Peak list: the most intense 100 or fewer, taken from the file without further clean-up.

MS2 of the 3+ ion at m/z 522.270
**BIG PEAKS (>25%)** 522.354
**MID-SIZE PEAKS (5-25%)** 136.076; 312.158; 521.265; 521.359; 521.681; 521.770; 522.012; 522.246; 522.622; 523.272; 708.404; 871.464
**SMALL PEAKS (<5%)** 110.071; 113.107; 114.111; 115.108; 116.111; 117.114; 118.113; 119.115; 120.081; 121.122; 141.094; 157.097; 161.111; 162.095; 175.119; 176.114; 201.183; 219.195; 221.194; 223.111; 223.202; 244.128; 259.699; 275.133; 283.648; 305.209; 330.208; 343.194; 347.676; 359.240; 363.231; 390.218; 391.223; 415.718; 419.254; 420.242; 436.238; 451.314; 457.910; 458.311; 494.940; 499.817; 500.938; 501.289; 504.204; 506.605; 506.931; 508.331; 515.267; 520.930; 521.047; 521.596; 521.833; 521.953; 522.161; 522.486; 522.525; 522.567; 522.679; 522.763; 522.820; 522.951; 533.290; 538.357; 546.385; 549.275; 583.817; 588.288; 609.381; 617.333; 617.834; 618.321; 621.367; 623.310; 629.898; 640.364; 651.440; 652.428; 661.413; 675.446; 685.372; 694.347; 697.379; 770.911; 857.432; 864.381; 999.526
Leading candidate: [iTRAQ8plex]-NM[Oxidation]GAYSYVLAR
Reliability: 99%
Could also be: nothing close
PTMs: an iTRAQ 8-plex tag on the N-terminus and oxidation on M2; Matched intensity: 15%; Bond coverage: 9 of 10; From protein: 2-oxoglutarate dehydrogenase, mitochondrial (OGD1, B7G4T8); Residues: 1007-1017; Species: Phaeodactylum tricornutum; Measured neutral mass: 1563.788 Da
Fragment assignments:
mz,ion
113.107,reporter
114.111,reporter
115.108,reporter
116.111,reporter
117.114,reporter
118.113,reporter
119.115,reporter
121.122,reporter
136.076,imm Y
175.119,y1
359.240,y3
419.254,b1
436.238,y7++
458.311,y4
500.938,p-CH4SO+++
549.275,b2-NH3
621.367,y5
623.310,b3
694.347,b4
708.404,y6
871.464,y7
999.526,y9

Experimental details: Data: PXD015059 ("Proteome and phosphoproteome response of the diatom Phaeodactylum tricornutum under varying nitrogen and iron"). Sample organism: Phaeodactylum tricornutum. Sample details: material: cells. Digestion enzyme: trypsin. Measured on LTQ Orbitrap Velos.